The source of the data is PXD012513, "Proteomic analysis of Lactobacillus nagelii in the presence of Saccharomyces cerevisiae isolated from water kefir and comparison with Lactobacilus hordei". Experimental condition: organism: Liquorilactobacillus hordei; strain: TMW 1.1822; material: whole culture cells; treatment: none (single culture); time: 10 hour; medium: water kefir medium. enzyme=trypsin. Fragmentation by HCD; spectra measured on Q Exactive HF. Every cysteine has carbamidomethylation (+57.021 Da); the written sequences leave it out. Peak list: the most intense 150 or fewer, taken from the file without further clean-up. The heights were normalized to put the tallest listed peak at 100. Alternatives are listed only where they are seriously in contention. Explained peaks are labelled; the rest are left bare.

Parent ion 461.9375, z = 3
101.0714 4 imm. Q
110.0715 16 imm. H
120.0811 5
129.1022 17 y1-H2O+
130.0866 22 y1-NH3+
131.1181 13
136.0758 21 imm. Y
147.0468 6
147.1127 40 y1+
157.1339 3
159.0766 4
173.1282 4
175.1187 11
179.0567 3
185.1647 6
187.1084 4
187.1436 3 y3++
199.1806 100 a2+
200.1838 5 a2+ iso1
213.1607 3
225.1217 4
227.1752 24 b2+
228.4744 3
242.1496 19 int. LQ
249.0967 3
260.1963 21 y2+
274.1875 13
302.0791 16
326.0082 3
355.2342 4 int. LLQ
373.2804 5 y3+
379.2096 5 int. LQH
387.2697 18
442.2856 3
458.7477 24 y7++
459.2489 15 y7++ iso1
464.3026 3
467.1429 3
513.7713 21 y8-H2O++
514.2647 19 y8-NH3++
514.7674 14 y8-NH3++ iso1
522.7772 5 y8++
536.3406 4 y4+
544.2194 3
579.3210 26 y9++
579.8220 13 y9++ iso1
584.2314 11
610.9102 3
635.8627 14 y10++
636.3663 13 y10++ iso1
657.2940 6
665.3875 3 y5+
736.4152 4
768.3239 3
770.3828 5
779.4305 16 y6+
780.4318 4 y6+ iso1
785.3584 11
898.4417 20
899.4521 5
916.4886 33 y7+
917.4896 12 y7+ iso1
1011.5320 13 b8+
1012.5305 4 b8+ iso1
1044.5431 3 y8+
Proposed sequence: LLLQHNEYLIK
Chance of being right: 0.99
Modified residues: none; Chemical formula: C65H106N16O17; Error: -1.1 ppm; Bonds covered: 10 of 10; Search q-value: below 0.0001; Residues whose order the peaks leave open: none